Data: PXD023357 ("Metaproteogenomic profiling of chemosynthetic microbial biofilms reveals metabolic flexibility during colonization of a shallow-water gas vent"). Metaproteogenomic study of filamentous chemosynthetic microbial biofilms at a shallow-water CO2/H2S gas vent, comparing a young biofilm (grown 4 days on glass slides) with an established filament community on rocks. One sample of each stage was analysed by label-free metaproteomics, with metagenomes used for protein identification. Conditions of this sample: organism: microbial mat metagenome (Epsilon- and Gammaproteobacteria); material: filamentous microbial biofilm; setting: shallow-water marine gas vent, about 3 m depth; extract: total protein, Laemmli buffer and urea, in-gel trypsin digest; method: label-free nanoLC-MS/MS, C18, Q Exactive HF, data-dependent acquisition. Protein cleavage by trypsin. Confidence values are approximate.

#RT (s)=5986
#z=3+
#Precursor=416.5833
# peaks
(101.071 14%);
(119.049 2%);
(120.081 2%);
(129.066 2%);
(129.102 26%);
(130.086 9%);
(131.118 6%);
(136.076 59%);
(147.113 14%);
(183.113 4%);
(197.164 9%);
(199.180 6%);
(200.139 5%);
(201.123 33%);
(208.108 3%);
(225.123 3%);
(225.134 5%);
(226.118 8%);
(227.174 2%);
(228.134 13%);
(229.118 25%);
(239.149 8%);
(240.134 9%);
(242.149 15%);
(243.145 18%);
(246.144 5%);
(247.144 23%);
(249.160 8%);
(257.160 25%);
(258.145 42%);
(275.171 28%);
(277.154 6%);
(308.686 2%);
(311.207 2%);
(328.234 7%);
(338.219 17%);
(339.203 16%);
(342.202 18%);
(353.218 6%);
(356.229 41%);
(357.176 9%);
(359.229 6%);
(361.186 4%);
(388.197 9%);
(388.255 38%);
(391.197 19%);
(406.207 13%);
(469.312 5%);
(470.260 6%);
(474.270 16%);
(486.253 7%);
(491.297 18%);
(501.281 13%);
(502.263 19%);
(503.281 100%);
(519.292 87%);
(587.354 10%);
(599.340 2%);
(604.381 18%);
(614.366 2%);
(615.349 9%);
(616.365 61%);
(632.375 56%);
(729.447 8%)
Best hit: KNIYIIDLQK
Confidence: very high, 99%
Modified residues: none
Molecular formula: C58H98N14O16
Monoisotopic mass: 1246.7285 Da
Matched intensity: 86%
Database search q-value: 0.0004
Neutral mass: 1246.728 Da
Annotation:
  503.281 y(4)
  519.292 b(4)
  616.365 y(5)
  136.076 imm. Y
  632.375 b(5)
  258.145 y(2)-17
  356.229 b(3)
  388.255 y(3)
  201.123 internal ID-28
  275.171 y(2)
  129.102 y(1)-18
  229.118 internal ID
  257.160 y(2)-18
  502.263 b(4)-17
  391.197 internal NIY
  491.297 a(4)
  342.202 internal IID
  604.381 a(5)
  243.145 b(2)
  338.219 b(3)-18
  339.203 b(3)-17
  242.149 internal LQ
  147.113 y(1)
  101.071 imm. Q
  228.134 internal NI
  501.281 b(4)-18
  615.349 b(5)-17
  357.176 internal DLQ
  130.086 y(1)-17
  249.160 internal IY-28
  729.447 y(6)
  226.118 b(2)-17
  486.253 y(4)-17
  328.234 a(3)
  277.154 internal IY
  199.180 internal II-28
  470.260 internal IDLQ
  225.134 b(2)-18
  200.139 internal NI-28
  599.340 y(5)-17
  308.686 y(5)^2
  614.366 b(5)-18
  227.174 internal II